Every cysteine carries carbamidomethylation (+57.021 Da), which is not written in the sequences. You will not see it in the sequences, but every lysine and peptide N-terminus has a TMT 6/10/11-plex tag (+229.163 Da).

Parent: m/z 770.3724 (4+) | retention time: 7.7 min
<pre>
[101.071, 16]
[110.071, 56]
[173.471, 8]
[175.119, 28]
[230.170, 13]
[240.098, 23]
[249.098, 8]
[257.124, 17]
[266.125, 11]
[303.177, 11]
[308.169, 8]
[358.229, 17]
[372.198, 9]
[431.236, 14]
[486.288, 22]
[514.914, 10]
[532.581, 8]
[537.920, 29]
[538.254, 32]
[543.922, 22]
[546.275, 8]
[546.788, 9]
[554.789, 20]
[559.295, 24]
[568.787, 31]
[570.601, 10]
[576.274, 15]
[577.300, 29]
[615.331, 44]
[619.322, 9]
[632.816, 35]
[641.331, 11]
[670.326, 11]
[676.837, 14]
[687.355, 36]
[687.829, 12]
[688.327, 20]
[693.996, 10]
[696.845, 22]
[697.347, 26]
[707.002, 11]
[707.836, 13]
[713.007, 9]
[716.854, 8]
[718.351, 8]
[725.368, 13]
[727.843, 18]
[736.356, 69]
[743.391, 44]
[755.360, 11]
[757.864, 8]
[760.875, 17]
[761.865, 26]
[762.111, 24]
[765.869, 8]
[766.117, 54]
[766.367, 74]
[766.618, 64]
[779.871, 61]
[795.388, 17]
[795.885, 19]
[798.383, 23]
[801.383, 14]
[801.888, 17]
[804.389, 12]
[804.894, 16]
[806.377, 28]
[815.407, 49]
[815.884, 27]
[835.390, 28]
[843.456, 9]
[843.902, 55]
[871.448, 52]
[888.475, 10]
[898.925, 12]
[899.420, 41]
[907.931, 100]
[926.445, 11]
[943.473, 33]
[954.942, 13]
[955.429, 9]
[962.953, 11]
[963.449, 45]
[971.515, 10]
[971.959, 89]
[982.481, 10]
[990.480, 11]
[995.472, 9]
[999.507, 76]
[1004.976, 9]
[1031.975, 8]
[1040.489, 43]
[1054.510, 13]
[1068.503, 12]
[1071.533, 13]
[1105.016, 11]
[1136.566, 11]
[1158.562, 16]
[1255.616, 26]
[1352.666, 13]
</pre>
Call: no confident match
Precursor neutral mass: 3077.460 Da

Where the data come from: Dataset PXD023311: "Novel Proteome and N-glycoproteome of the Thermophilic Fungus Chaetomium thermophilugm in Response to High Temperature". Sample organism: Thermochaetoides thermophila. The enzyme used for digestion was trypsin. The instrument in this experiment was Q Exactive Plus; ions were fragmented by HCD.